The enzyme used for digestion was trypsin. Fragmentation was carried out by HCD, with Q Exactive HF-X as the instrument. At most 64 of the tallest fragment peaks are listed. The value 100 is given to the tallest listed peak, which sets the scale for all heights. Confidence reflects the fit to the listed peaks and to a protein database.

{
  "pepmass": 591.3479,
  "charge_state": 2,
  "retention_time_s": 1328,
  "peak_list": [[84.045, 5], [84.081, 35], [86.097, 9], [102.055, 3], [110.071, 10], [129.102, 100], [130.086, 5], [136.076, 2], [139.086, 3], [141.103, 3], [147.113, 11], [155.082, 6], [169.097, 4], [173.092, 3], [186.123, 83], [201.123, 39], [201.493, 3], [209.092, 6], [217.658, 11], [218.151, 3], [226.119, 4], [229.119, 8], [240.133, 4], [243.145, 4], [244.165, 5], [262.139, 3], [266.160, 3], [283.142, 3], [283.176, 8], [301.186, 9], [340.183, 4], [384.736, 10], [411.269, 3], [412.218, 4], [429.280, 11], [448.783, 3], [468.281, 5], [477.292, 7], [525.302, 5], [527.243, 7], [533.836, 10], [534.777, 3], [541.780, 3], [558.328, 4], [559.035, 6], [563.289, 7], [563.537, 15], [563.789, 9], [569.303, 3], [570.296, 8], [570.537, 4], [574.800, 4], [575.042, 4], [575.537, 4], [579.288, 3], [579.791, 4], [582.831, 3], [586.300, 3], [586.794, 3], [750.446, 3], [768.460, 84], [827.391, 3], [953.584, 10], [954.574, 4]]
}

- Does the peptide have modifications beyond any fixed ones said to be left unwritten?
  None.

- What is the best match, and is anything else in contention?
  DIGKPIEKGPK - very high

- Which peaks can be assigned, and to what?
  m/z 84.045: immonium E-H2O
m/z 84.081: immonium K-NH3
m/z 86.097: immonium L/I
m/z 102.055: immonium E
m/z 129.102: y1-H2O
m/z 130.086: y1-NH3
m/z 147.113: y1
m/z 201.123: a2
m/z 229.119: b2
m/z 244.165: y2
m/z 283.176: y3-H2O
m/z 301.186: y3
m/z 384.736: y7²⁺
m/z 411.269: y4-H2O
m/z 412.218: internal EKGP
m/z 429.280: y4
m/z 448.783: y8²⁺
m/z 468.281: y9-H2O²⁺
m/z 477.292: y9²⁺
m/z 525.302: internal PIEKG
m/z 533.836: y10²⁺
m/z 558.328: y5
m/z 582.831: p-NH3²⁺
m/z 750.446: y7-H2O
m/z 768.460: y7
m/z 953.584: y9